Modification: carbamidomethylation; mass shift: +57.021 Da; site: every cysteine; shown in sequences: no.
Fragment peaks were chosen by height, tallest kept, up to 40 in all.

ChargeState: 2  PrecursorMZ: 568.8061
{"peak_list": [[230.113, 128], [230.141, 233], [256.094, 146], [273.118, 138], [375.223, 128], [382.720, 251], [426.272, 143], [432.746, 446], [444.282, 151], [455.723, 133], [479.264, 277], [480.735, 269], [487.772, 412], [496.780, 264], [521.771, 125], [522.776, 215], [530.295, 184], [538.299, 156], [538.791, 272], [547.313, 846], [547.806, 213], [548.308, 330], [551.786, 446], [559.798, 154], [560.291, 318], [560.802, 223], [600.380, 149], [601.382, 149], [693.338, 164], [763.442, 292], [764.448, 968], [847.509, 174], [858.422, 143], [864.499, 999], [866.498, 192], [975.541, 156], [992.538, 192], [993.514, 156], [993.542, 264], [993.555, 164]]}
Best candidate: [Carbamyl]-TQTYRPLSK (favoured)
What each peak is: {"b2-17": 256.094, "b2": 273.118, "y4-18": 426.272, "y7^2+": 432.746, "y4": 444.282, "y8-18^2+": 487.772, "y8^2+": 496.780, "parent-18^2+": 559.798, "parent-17^2+": 560.291, "y5": 600.380, "b5": 693.338, "y6": 763.442, "y7": 864.499, "y8-17": 975.541, "y8": 992.538}

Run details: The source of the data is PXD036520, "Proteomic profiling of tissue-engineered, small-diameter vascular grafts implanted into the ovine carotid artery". The sample analysed here came from Ovis aries. Proteolytic enzyme: trypsin. MS used: timsTOF Pro.